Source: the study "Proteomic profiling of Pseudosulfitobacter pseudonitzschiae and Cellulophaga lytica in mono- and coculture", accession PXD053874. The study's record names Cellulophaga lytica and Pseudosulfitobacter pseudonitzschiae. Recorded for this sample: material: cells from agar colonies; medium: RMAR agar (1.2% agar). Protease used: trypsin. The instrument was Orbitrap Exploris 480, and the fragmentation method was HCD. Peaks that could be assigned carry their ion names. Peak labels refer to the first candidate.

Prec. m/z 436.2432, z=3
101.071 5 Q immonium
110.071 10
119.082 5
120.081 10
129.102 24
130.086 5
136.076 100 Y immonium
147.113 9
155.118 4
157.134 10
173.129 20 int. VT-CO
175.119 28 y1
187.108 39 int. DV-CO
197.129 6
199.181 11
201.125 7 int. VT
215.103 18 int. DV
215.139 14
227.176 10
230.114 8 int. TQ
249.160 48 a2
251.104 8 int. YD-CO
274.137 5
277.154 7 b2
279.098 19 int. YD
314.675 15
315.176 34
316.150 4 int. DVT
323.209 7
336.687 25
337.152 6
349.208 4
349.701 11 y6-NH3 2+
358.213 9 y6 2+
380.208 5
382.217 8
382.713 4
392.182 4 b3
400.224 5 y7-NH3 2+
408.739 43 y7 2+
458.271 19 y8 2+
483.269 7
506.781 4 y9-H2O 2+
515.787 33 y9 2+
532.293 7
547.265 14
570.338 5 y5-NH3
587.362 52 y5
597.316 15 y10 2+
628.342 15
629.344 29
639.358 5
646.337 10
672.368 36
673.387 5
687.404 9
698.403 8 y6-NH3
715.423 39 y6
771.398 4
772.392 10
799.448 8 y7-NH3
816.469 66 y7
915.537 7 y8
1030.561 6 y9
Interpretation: LYDVTQGNLKR
Confidence: firm
Molecular formula: C57H95N17O18
Share of listed intensity explained: 63%
Backbone bonds with an ion: 7 of 10
From protein: Replicative DNA helicase (Celly_2399, F0RH12)
Position in protein: 169-179
Species: Cellulophaga lytica
Residues the ladder does not order: G7-K10